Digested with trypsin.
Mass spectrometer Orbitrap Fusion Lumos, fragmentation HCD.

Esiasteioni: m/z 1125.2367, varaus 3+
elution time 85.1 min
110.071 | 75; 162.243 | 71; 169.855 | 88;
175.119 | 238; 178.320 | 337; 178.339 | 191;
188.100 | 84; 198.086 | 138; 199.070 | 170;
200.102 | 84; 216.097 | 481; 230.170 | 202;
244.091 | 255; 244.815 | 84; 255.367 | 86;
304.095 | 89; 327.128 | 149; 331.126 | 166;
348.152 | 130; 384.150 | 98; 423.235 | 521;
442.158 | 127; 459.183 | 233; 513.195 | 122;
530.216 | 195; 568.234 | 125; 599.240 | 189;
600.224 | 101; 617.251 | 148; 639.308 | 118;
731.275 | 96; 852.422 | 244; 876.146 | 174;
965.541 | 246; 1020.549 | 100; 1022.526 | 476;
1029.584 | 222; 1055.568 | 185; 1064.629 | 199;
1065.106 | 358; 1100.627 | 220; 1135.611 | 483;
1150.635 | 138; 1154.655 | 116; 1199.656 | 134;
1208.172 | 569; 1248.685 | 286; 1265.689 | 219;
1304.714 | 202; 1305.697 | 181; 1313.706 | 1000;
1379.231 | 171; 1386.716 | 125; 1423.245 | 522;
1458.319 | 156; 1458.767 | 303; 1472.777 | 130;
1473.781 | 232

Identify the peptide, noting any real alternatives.
NTDQASMPDNTAAQK(+229.16)VSHLLGINVTDFTR (99%)

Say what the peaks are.
175.12 → y1
423.24 → y3
639.31 → y5
852.42 → y7
1022.53 → y9
1135.61 → y10
1248.69 → y11
1472.78 → y13
1150.64 → y19(2+)
1313.71 → y22(2+)
1379.23 → y23(2+)
216.10 → b2
331.13 → b3
459.18 → b4
530.22 → b5
617.25 → b6
1304.71 → y22-H2O(2+)
198.09 → b2-H2O
199.07 → b2-NH3
442.16 → b4-NH3
513.20 → b5-NH3
599.24 → b6-H2O
600.22 → b6-NH3
731.28 → b7-NH3
188.10 → a2
200.10 → int QA
244.09 → int DQ
327.13 → int PDN
110.07 → imm(H)
230.17 → cleaved tag
1473.78 → y13 M+1

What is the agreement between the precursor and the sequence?
Error in ppm: -1.6 (calculated m/z 1125.2384).

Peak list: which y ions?
y1, y3, y5, y7, y9, y10, y11, y13, y19, y22 and y23.

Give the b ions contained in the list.
b2, b3, b4, b5 and b6.